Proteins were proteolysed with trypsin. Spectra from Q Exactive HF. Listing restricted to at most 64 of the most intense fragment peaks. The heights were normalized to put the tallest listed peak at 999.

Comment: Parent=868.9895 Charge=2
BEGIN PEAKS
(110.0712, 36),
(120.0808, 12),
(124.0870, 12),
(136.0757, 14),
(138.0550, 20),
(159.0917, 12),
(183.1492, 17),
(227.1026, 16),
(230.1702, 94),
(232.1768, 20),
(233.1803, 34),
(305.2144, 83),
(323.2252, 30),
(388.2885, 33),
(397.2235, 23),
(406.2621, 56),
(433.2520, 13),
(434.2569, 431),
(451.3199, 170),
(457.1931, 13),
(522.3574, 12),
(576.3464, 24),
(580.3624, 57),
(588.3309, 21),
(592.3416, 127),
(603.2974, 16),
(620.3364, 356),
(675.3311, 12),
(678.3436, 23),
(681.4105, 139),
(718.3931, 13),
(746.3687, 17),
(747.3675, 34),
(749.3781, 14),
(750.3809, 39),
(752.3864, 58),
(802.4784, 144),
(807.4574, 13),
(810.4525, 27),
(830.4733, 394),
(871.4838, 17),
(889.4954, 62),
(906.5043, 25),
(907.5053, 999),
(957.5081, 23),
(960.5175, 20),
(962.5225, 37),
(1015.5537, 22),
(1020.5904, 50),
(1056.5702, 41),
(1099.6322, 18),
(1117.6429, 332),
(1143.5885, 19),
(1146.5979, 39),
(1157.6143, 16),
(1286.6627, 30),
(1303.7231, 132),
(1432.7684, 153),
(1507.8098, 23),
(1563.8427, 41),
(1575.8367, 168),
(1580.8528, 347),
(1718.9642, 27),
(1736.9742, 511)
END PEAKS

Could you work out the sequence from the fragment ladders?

The precursor appears at m/z 868.9895 with charge 2+; its neutral mass is 1735.964 Da.

y series read C-terminus first; origin at water plus a proton (19.018):
y1 451.3199: +432.3021 = K(+304.21)
y2 580.3624: +129.0425 = E
y3 681.4105: +101.0481 = T
y4 810.4525: +129.0420 = E
y5 907.5053: +97.0528 = P
y6 1020.5904: +113.0851 = L/I
y7 1117.6429: +97.0525 = P
y8 1303.7231: +186.0802 = W
Last y ion to whole peptide (MH+): 433.25 = E with the terminal +304.21

The b ions, taken from the N-terminus, build up from a proton (1.007):
b1 434.2569: +433.2496 = E with the terminal +304.21
b2 620.3364: +186.0795 = W
b4 830.4733: +210.1369 = tentatively L/I + P, order unknown
b6 1056.5702: +226.0969 = tentatively E + P, order unknown
b7 1157.6143: +101.0441 = T
b8 1286.6627: +129.0484 = E
From: last b ion; to: whole peptide (MH+ - H2O); difference: 432.30 = K(+304.21)

The match is the peptide [TMTpro]-EWPIPETEK[TMTpro]. Its calculated mass is 1735.964 Da. The masses do not tell L from I, so that choice is not read from the ladders.

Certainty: near certain, 99%
Fragment assignments:
immonium W 159.0917
internal-PE 227.1026
whole tag 305.2144
internal-WPI 397.2235
a1 406.2621
b1 434.2569
y1 451.3199
internal-PETE 457.1931
y2 580.3624
a2 592.3416
b2 620.3364
y3 681.4105
a4 802.4784
y4 810.4525
b4 830.4733
y5-H2O 889.4954
y5 907.5053
y6 1020.5904
b6 1056.5702
y7-H2O 1099.6322
y7 1117.6429
b7 1157.6143
b8 1286.6627
y8 1303.7231
precursor 1736.9742